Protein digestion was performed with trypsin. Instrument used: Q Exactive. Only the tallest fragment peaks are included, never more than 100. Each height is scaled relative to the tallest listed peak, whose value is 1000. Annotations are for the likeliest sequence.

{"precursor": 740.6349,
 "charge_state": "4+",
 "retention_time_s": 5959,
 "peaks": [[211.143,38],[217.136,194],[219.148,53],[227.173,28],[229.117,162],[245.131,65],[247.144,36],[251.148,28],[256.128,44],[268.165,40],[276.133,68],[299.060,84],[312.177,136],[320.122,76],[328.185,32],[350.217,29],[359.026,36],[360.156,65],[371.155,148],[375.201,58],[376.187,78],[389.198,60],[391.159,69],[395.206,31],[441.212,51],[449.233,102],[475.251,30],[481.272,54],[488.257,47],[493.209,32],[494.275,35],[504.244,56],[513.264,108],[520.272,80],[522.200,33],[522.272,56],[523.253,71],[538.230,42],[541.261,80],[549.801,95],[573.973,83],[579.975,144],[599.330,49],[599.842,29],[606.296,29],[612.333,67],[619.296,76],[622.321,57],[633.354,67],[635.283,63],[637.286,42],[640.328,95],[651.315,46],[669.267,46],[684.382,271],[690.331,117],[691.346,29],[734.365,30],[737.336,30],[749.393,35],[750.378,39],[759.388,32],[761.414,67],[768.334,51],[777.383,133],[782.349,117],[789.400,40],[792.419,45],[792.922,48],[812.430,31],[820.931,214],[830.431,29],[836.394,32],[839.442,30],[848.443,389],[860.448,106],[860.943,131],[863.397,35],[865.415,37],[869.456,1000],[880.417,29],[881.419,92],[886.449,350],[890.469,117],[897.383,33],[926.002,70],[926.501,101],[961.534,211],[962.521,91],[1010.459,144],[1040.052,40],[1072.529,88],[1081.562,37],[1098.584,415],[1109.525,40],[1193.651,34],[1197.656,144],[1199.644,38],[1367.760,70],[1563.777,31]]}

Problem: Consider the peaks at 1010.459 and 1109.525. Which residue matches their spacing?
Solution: It works out to 99.066, which fits valine (V) (residue mass 99.068).

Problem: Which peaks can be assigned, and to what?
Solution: 312.177 is y2 | 449.233 is y3 | 520.272 is y4 | 633.354 is y5 | 761.414 is y6 | 848.443 is y7 | 961.534 is y8 | 481.272 is y8 2+ | 1098.584 is y9 | 549.801 is y9 2+ | 1197.656 is y10 | 599.330 is y10 2+ | 1367.760 is y12 | 684.382 is y12 2+ | 792.419 is y14 2+ | 820.931 is y15 2+ | 869.456 is y16 2+ | 579.975 is y16 3+ | 926.002 is y17 2+ | 1040.052 is y19 2+ | 245.131 is b2 | 360.156 is b3 | 635.283 is b6 | 782.349 is b7 | 881.419 is b8 | 1010.459 is b9 | 1109.525 is b10 | 830.431 is y7-H2O | 1081.562 is y9-NH3 | 860.448 is y16-H2O 2+ | 860.943 is y16-NH3 2+ | 217.136 is a2 | 211.143 is internal LP | 219.148 is internal FV-CO | 229.117 is internal VE | 247.144 is internal FV | 251.148 is internal HI | 256.128 is internal PGT | 268.165 is internal LPG | 276.133 is internal FGA | 320.122 is internal DFG | 328.185 is internal VEV | 350.217 is internal LVH | 371.155 is internal PGTD | 375.201 is internal GAFV | 376.187 is internal FVE | 391.159 is internal DFGA | 475.251 is internal FVEV | 541.261 is internal PGTDGL | 792.922 is y14 2+ 13C | 926.501 is y17 2+ 13C

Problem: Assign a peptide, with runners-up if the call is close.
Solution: IMDFGAFVEVLPGTDGLVHISQLAHHR
P(correct): 99%
Alternative assignments: none in contention

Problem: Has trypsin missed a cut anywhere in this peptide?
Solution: Zero missed sites.